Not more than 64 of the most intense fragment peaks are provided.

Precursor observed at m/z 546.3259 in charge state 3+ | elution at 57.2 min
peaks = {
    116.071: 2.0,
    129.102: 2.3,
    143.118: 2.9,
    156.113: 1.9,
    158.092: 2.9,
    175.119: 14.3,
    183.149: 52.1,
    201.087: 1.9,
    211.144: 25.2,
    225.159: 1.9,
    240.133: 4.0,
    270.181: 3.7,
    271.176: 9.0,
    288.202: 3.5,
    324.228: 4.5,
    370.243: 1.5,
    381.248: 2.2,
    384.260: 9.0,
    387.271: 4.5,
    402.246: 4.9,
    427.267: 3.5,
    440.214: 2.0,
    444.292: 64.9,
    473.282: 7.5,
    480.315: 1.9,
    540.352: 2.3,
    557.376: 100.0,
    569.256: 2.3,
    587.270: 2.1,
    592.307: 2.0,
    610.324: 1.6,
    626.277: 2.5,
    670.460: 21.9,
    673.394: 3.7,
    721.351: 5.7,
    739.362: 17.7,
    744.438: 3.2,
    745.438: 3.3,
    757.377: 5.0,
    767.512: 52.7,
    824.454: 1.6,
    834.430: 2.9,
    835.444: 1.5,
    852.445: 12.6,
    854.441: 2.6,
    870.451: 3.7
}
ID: [+42.0106]-SKAEELGLPILGVLR (confident, 99%)
Mods: acetylation on the N-terminus
Monoisotopic mass: 1635.9560 Da
Precursor error: -0.1 ppm
Intensity explained: 89%
Backbone bonds with an ion: 9 of 14
Protein: 3-ketoacyl-CoA thiolase, peroxisomal (ACAA1, P09110)
Order taken from the database: S1-E5, L6-G7
Identified fragments: y1-NH3 158.092; y1 175.119; LP-CO internal 183.149; AE internal 201.087; LP internal 211.144; b2-H2O 240.133; LGV internal 270.181; y2-NH3 271.176; y2 288.202; LPI internal 324.228; y3-NH3 370.243; LGLP internal 381.248; y7^2+ 384.260; y3 387.271; y4-NH3 427.267; b4-H2O 440.214; y4 444.292; PILGV internal 480.315; y5-NH3 540.352; y5 557.376; b5-H2O 569.256; b5 587.270; y6 670.460; b7-H2O 739.362; b7 757.377; y7 767.512; b8-H2O 852.445; b8 870.451

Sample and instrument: The biological source of the sample is Homo sapiens. Proteolysis was carried out with trypsin. MS/MS fragmentation: HCD.